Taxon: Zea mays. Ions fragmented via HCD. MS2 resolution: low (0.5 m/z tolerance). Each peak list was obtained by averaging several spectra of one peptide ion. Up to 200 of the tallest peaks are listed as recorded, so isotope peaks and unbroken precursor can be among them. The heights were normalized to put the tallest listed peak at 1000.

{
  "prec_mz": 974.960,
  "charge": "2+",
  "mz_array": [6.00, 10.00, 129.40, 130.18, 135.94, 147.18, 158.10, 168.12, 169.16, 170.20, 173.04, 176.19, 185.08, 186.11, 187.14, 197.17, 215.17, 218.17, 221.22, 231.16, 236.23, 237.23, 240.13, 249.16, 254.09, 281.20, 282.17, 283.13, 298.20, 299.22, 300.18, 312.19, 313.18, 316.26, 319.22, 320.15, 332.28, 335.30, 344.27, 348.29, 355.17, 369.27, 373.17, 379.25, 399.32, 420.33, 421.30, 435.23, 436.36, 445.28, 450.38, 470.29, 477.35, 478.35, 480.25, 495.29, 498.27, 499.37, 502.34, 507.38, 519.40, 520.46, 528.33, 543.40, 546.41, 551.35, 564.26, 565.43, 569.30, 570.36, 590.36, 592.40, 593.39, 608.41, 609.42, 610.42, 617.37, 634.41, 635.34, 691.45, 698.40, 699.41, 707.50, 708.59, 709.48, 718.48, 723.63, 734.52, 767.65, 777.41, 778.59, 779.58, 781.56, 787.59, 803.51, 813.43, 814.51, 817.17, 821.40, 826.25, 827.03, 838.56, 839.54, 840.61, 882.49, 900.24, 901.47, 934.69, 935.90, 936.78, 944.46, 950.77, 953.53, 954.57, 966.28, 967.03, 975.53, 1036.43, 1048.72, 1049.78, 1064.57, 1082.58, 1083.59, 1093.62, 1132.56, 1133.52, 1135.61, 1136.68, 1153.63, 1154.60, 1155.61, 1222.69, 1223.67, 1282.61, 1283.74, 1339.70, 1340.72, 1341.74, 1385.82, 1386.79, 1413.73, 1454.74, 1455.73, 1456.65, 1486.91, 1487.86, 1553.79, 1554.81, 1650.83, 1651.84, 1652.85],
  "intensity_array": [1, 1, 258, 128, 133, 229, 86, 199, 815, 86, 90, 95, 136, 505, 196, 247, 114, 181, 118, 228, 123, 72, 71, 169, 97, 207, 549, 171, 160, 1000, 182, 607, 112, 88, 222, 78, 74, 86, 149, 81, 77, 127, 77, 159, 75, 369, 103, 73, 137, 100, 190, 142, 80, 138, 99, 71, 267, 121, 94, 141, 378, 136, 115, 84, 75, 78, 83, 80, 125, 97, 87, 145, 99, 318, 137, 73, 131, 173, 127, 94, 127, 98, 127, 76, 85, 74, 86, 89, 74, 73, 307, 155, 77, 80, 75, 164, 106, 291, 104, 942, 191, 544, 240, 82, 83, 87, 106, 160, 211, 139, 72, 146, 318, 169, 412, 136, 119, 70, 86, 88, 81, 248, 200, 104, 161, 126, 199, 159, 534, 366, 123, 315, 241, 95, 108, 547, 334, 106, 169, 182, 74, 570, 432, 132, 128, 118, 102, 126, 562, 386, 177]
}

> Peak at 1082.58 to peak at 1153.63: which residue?
The gap is 71.05, which matches alanine (A), residue mass 71.04.

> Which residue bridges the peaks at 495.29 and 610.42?
The residue mass of aspartate (D) is 115.03, which matches the gap of 115.13.

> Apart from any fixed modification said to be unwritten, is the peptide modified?
No modification to report.

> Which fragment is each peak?
y1	147.18
a2	158.10
b2-H2O	168.12
b2-NH3	169.16
b2	186.11
y2	218.17
b3-H2O	281.20
b3-NH3	282.17
b3	299.22
y3	319.22
b4-NH3	379.25
y4	420.33
y4 isotope	421.30
b5-NH3	478.35
b5	495.29
y5-NH3	502.34
y5	519.40
y5 isotope	520.46
b6-H2O	592.40
b6	610.42
y6-NH3	617.37
y6	634.41
y15²⁺	777.41
y7	781.56
y16²⁺	826.25
y8	838.56
y8 isotope	839.54
y17²⁺	882.49
y9	953.53
y9 isotope	954.57
parent-H2O²⁺	966.28
y10-H2O	1064.57
y10	1082.58
y10 isotope	1083.59
b11-H2O	1093.62
y11-H2O	1135.61
y11-H2O isotope	1136.68
y11	1153.63
y11 isotope	1154.60
y12	1282.61
y13	1339.70
y13 isotope	1340.72
b14-NH3	1413.73
y14	1454.74
y14 isotope	1455.73
y15	1553.79
y16	1650.83
y16 isotope	1651.84

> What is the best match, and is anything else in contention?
{"QGLPVDGEAEDGFDVTTAK": "99%"}

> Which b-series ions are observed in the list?
b2, b3, b5 and b6.